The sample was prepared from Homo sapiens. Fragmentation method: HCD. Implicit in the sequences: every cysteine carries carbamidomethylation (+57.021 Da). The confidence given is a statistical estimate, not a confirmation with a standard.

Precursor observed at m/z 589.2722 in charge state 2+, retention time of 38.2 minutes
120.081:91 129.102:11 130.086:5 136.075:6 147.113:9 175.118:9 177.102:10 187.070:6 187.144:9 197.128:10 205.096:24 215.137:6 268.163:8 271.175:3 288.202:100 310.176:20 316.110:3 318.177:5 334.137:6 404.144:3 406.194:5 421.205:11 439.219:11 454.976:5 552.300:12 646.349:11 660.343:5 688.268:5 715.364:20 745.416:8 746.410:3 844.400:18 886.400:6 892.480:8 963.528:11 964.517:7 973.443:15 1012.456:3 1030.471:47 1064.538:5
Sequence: FGEEYLEYK (very high, 99%)
Mods: none; Calculated mass: 1176.5339 Da; Error: -3.4 ppm; Explained intensity: 60%; Cleavages seen: 8 of 8; Source protein: Protein-S-isoprenylcysteine O-methyltransferase (ICMT, O60725); Observed mass: 1176.530 Da; Order not fixed by the main ion series: none
Peak identities: 147.11: y1, 310.18: y2, 439.22: y3, 552.30: y4, 715.36: y5, 844.40: y6, 973.44: y7, 1030.47: y8, 205.10: b2, 334.14: b3, 129.10: y1-H2O, 130.09: y1-NH3, 421.21: y3-H2O, 1012.46: y8-H2O, 177.10: a2, 187.07: GE internal, 316.11: GEE internal, 406.19: EYL internal, 120.08: imm. F, 136.08: imm. Y